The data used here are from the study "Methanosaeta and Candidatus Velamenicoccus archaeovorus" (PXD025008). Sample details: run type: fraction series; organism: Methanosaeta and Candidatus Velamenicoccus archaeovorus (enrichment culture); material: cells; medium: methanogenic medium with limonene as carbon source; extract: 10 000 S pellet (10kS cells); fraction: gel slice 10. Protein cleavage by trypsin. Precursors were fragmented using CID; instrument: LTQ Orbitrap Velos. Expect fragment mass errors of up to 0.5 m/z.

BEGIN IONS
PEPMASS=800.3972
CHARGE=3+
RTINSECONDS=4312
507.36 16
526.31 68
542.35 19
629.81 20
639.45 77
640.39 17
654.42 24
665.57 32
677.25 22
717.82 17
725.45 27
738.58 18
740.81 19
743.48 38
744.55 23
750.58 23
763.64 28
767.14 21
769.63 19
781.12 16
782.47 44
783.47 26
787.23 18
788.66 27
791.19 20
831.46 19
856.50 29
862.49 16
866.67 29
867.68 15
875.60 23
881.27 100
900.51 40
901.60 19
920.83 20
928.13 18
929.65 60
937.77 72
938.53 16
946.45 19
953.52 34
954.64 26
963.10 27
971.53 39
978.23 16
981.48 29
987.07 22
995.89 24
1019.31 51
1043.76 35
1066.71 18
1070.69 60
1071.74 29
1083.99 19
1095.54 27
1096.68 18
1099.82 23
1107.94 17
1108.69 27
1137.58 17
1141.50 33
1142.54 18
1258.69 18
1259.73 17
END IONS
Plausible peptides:
1. AIELDPNFAVAYNDAGVLYESK (confidence 99%)
Calculated monoisotopic mass: 2398.1693 Da
Precursor error: +0.2 ppm
Intensity explained: 60%
Bonds covered: 14 of 21
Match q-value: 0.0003
Measured neutral mass: 2398.170 Da
Stretches of unproven order: A1-I2, P6-F8, A15-G16, V17-L18, E20-K22
Peaks accounted for: 881.27 [y16^2 or b17^2] | 639.45 [y5 or b6] | 937.77 [b18^2] | 526.31 [y4] | 929.65 [y17^2] | 1070.69 [b10] | 1019.31 [b19^2] | 900.51 [b8] | 971.53 [b9] | 1043.76 [y19^2] | 953.52 [b9-18] | 1141.50 [b11] | 665.57 [y12^2] | 981.48 [y9] | 866.67 [y8] | 1071.74 [b10 M+1] | 1095.54 [y10] | 954.64 [b9-18 M+1] | 750.58 [y14^2] | 987.07 [y18^2] | 629.81 [y11^2] | 831.46 [b16^2] | 542.35 [b5] | 901.60 [b8 M+1] | 738.58 [y6] | 1142.54 [b11 M+1] | 1096.68 [y10 M+1] | 1258.69 [y11] | 1259.73 [y11 M+1] | 1107.94 [y20^2] | 867.68 [y8 M+1]